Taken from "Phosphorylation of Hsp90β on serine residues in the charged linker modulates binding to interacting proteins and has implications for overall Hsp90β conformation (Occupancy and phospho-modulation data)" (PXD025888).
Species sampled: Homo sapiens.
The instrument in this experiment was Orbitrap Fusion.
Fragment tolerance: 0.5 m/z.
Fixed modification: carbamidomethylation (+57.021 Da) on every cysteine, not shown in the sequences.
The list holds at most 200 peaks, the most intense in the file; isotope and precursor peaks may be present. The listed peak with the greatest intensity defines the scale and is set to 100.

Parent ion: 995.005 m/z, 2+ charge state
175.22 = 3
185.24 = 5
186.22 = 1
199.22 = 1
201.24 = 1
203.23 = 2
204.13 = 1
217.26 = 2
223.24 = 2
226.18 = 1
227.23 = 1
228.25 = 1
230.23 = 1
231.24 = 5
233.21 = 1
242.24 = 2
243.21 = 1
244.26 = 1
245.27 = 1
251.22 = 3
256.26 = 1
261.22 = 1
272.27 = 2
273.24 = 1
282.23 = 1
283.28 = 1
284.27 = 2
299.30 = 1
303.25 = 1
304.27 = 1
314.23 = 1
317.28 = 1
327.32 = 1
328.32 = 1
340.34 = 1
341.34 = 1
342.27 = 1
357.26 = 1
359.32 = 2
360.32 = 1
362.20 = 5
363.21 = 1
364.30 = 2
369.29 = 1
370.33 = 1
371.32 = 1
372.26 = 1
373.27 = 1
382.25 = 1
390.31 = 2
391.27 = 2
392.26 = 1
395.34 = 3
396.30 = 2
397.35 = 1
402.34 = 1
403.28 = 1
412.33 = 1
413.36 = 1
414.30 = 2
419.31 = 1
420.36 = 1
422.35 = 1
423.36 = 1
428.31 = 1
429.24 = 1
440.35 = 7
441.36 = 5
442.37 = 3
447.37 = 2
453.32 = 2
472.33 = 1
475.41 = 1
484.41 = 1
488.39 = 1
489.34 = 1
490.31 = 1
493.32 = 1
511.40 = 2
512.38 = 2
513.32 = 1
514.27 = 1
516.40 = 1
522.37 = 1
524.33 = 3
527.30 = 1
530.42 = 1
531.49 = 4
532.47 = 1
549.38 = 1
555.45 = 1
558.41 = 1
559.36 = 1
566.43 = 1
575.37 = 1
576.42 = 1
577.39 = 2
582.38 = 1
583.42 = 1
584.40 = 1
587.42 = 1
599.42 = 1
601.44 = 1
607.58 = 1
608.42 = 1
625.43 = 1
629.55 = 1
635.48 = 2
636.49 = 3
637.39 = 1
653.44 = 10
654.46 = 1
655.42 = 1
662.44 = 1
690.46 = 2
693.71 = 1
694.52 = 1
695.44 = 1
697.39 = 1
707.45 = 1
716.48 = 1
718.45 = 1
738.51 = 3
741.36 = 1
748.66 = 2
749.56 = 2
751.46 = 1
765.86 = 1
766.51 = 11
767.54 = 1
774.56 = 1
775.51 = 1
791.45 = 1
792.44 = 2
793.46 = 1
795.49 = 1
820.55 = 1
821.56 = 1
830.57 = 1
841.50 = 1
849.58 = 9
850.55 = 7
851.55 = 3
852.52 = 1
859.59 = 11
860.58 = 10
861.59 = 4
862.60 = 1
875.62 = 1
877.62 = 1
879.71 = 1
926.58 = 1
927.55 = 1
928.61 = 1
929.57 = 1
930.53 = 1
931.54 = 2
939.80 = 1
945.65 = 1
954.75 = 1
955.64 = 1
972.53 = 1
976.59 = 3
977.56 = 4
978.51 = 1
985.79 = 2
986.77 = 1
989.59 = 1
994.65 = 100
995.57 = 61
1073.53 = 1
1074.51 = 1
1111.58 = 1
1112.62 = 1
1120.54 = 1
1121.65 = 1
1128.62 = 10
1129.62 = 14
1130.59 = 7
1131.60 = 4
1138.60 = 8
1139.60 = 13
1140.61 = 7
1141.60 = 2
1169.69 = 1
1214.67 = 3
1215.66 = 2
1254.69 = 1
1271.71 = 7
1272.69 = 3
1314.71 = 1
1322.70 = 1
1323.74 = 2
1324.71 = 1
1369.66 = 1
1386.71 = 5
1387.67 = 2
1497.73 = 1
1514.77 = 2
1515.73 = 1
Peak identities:
mz,ion
185.24,y1
203.23,a2
231.24,b2
362.20,b3
363.21,b3 M+1
395.34,y3
447.37,a4
475.41,b4
531.49,y4
532.47,y4 M+1
575.37,a5
636.49,y12^2
690.46,a6
718.45,b6
774.56,y7
875.62,y8
989.59,y9
1214.67,y11
1271.71,y12
1386.71,y13
1387.67,y13 M+1
1514.77,y14
1515.73,y14 M+1
Best candidate: MVMIQDGPQNTGADK(+8.01)PLR(+10.01) [0.99]
PTMs: a heavy SILAC label on K15 and a heavy SILAC label on R18
Elemental formula: C70[13C]12H139N19[15N]6O27S2
Intensity explained: 11%
Cleavages seen: 12 of 17